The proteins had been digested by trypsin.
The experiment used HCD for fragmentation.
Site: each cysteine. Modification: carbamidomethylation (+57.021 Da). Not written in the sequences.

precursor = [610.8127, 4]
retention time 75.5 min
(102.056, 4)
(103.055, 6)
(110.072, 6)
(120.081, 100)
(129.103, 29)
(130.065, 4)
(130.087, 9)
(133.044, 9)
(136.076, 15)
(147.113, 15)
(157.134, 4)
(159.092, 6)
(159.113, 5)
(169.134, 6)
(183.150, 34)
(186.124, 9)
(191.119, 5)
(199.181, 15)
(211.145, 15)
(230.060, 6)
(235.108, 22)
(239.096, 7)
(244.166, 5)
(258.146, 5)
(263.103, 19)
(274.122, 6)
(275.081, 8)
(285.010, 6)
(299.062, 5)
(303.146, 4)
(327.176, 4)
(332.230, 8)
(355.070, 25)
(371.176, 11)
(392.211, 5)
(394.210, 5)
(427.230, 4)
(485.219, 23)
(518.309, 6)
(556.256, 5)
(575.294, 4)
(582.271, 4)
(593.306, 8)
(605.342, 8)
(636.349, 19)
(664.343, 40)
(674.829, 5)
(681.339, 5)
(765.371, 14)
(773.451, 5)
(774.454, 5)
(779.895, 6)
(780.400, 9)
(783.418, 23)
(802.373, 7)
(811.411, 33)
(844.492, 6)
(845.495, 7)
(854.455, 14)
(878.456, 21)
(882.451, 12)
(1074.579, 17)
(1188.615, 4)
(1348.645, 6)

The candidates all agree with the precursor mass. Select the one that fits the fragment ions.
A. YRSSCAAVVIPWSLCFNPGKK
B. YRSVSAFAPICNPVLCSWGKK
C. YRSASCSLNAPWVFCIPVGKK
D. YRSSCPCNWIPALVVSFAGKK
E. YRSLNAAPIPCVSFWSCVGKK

B, peptide YRSVSAFAPICNPVLCSWGKK. Count of matched b and y ions: 3 for A, 15 for B, 3 for C, 3 for D and 3 for E.

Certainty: very strong, 99%
Fragment annotation:
120.08: F immonium
129.10: y1-H2O
130.09: y1-NH3
133.04: C(cam) immonium
136.08: Y immonium
147.11: y1
159.09: W immonium
183.15: int. PI-CO
186.12: int. GK
211.15: int. PI
258.15: int. VSA
274.12: int. IC
275.08: int. CN
303.15: b2-NH3
332.23: y3
371.18: int. PIC
485.22: int. PICN
518.31: y4
575.29: b5-H2O
582.27: int. PICNP
593.31: b5
605.34: y5
636.35: a6
664.34: b6
674.83: y11^2
681.34: int. PICNPV
765.37: y6
779.90: y13^2
780.40: y13^2 M+1
783.42: a7
811.41: b7
854.46: a8
878.46: y7
882.45: b8
1074.58: y9
1188.62: y10
1348.65: y11